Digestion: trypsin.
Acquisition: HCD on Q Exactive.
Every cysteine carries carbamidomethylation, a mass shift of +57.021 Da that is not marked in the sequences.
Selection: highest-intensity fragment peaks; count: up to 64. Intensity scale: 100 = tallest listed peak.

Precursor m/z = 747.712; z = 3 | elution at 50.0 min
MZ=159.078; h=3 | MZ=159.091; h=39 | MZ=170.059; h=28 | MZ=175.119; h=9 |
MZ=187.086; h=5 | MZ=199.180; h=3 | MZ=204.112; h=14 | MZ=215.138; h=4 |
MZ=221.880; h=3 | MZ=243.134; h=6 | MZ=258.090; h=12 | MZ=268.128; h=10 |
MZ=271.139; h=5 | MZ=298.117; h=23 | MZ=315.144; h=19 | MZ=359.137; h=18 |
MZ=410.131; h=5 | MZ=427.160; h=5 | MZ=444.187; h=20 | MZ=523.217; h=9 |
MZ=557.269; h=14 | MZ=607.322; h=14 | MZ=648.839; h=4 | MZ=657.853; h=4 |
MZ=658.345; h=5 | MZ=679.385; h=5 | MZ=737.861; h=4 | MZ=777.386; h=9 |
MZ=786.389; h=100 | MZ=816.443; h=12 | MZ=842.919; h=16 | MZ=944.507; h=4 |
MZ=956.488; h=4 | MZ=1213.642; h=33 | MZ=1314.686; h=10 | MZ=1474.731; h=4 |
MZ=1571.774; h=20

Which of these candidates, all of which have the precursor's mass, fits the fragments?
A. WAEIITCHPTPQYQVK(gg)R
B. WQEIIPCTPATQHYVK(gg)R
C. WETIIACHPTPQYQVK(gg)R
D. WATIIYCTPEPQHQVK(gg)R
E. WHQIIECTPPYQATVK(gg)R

B
Matches among the b and y ions: 1 for A, 15 for B, 1 for C, 1 for D and 1 for E.

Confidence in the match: confident
Fragment ions: y12++ = 786.389, immonium W = 159.091, y9 = 1213.642, b2-NH3 = 298.117, b3 = 444.187, y12 = 1571.774, b2 = 315.144, internal-PCT = 359.137, y9++ = 607.322, b4 = 557.269, y5 = 816.443, internal-PC = 258.090, y10 = 1314.686, y12-H2O++ = 777.386, y1 = 175.119, internal-EI = 243.134, b3-NH3 = 427.160, y4 = 679.385, y11 = 1474.731, internal-EI-CO = 215.138, y6 = 944.507, y10-H2O++ = 648.839, y11++ = 737.861, y10++ = 657.853